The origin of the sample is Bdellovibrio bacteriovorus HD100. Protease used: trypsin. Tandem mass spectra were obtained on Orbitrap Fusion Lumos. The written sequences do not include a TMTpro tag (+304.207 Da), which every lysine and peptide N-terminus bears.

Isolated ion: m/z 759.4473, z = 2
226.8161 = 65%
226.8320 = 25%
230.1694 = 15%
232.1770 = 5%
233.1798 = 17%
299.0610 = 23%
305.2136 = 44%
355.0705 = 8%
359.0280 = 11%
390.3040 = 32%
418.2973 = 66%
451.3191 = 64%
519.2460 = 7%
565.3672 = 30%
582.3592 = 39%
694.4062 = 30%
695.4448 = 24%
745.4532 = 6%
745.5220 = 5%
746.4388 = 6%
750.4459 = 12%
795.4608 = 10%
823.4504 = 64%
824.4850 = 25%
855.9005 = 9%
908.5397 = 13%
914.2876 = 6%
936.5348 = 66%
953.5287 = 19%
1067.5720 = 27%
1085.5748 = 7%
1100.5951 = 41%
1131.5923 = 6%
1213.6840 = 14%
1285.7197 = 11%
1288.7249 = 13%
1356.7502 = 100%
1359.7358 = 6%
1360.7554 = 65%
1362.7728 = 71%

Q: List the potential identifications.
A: LFEELMK - very strong, 99%

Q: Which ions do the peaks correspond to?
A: 451.3191 y1; 582.3592 y2; 695.4448 y3; 824.4850 y4; 953.5287 y5; 1100.5951 y6; 418.2973 b1; 565.3672 b2; 694.4062 b3; 823.4504 b4; 936.5348 b5; 1067.5720 b6; 390.3040 a1; 795.4608 a4; 908.5397 a5; 750.4459 precursor-H2O^2; 519.2460 internal FEEL; 305.2136 tag ion